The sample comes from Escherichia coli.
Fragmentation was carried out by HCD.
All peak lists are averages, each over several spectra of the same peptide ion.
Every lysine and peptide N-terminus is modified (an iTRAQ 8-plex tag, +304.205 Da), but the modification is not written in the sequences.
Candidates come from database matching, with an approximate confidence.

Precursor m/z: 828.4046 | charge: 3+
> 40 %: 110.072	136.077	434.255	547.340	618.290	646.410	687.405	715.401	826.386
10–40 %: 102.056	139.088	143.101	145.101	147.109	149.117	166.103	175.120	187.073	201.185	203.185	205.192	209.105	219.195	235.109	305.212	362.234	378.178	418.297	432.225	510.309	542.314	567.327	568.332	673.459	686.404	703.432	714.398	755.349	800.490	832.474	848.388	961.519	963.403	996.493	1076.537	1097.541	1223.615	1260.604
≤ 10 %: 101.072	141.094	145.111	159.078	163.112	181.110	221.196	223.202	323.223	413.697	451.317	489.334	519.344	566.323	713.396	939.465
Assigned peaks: 175.120 y1; 432.225 y3; 618.290 y5; 755.349 y6; 378.178 y6++; 826.386 y7; 413.697 y7++; 939.465 y8; 996.493 y9; 1097.541 y10; 1260.604 y11; 434.255 b1; 547.340 b2; 646.410 b3; 703.432 b4; 832.474 b5; 961.519 b6; 1076.537 b7; 1223.615 b8; 519.344 a2; 159.078 int(TG); 181.110 int(AH-CO); 187.073 int(GE); 209.105 int(AH); 101.072 imm Q; 102.056 imm E; 110.072 imm H; 136.077 imm Y; 305.212 intact tag
First choice: ELVGEEN[Deamidated]FYTGIAHGEQER, 99%
Modified residues: deamidation on N7 | Formula: C101[13C]7H163N28[15N]O38 | Calculated monoisotopic mass: 2482.1919 Da | Share of listed intensity explained: 56% | Cleavages seen: 16 of 18 | Protein match: NADH-quinone oxidoreductase subunit G (nuoG, P33602) | Position in protein: 330-348 | Taxon: Escherichia coli